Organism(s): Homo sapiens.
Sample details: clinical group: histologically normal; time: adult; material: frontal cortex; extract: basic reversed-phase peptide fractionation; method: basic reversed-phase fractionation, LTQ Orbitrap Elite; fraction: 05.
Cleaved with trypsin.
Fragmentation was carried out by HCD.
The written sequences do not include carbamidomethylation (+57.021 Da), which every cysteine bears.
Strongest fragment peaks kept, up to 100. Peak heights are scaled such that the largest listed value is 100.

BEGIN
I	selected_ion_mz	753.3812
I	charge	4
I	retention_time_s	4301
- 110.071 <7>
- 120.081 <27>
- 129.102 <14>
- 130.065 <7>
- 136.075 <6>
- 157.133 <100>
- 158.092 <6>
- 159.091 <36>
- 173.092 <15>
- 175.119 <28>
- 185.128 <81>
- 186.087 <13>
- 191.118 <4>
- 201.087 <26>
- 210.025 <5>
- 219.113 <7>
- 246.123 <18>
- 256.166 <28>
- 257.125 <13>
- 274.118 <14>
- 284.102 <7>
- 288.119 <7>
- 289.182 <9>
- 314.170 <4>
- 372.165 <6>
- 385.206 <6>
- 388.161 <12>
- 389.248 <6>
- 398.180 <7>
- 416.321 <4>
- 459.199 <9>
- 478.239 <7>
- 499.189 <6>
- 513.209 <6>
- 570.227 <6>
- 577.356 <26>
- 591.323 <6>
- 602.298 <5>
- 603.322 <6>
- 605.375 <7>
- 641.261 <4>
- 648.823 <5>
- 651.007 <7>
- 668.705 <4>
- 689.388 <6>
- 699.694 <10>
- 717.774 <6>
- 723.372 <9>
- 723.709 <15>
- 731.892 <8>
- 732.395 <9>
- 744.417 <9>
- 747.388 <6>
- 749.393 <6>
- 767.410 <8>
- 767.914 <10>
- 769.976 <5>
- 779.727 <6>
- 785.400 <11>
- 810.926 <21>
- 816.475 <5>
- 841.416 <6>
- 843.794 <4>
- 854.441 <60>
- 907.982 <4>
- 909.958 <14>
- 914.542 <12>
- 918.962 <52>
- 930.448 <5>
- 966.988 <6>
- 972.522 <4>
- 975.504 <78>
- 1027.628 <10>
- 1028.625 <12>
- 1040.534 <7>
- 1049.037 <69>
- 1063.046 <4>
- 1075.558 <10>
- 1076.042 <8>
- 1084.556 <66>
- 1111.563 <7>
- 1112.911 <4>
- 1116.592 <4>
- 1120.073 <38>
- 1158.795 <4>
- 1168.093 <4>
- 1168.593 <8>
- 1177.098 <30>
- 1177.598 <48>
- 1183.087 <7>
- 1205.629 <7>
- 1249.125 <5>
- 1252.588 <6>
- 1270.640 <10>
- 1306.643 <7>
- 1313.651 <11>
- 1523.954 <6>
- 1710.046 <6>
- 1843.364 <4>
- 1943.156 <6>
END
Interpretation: ALAESWNAAFLESSAKENQTAVDVFRR (99%)
Modified residues: none; Molecular formula: C132H204N38O43; Calculated monoisotopic mass: 3009.4944 Da; Precursor error: +0.4 ppm; Matched intensity: 78%
Ion assignments: 175.119 y1 | 577.356 y4 | 289.182 y4^2 | 1205.629 y10 | 603.322 y10^2 | 731.892 y12^2 | 767.410 y13^2 | 810.926 y14^2 | 854.441 y15^2 | 918.962 y16^2 | 975.504 y17^2 | 1049.037 y18^2 | 699.694 y18^3 | 1084.556 y19^2 | 723.372 y19^3 | 1120.073 y20^2 | 1177.098 y21^2 | 1313.651 y23^2 | 185.128 b2 | 256.166 b3 | 385.206 b4 | 158.092 y1-17 | 909.958 y16-18^2 | 966.988 y17-17^2 | 1040.534 y18-17^2 | 1075.558 y19-18^2 | 1076.042 y19-17^2 | 1111.563 y20-17^2 | 1168.093 y21-18^2 | 1168.593 y21-17^2 | 157.133 a2 | 173.092 int TA | 186.087 int NA | 191.118 int AF-28 | 201.087 int AE | 219.113 int AF | 246.123 int SW-28 | 257.125 int NAA | 274.118 int SW | 288.119 int AES | 314.170 int LAE | 372.165 int WNA | 388.161 int SWN | 459.199 int SWNA | 120.081 imm F | 159.091 imm W | 723.709 y19^3 iso1 | 732.395 y12^2 iso1 | 767.914 y13^2 iso1 | 1177.598 y21^2 iso1